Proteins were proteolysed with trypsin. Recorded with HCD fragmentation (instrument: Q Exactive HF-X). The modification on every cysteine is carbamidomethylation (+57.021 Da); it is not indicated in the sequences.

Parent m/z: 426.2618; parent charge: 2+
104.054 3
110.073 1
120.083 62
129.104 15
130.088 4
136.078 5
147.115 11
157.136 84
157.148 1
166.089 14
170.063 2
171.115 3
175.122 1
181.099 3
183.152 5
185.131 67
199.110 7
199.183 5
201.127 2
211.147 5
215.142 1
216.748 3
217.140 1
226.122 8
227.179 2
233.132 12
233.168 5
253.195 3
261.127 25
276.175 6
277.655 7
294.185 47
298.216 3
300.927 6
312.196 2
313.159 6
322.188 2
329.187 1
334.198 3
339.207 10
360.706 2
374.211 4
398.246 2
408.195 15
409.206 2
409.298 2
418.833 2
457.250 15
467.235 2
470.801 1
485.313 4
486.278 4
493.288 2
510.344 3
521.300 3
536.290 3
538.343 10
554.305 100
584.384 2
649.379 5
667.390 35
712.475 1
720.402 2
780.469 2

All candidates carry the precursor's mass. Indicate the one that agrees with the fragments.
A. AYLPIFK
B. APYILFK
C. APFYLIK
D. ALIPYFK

Best fit: D
b and y ions with a match: 3 for A, 3 for B, 2 for C and 10 for D.

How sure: 99%
Matched peaks:
- 120.083: immonium F
- 129.104: y1-H2O
- 130.088: y1-NH3
- 136.078: immonium Y
- 147.115: y1
- 157.136: a2
- 183.152: internal IP-CO
- 185.131: b2
- 199.183: internal LI-CO
- 211.147: internal IP
- 227.179: internal LI
- 233.132: internal PY-CO
- 261.127: internal PY
- 276.175: y2-H2O
- 277.655: y4²⁺
- 294.185: y2
- 298.216: b3
- 334.198: y5²⁺
- 374.211: internal IPY
- 408.195: internal PYF
- 457.250: y3
- 536.290: y4-H2O
- 554.305: y4
- 667.390: y5
- 780.469: y6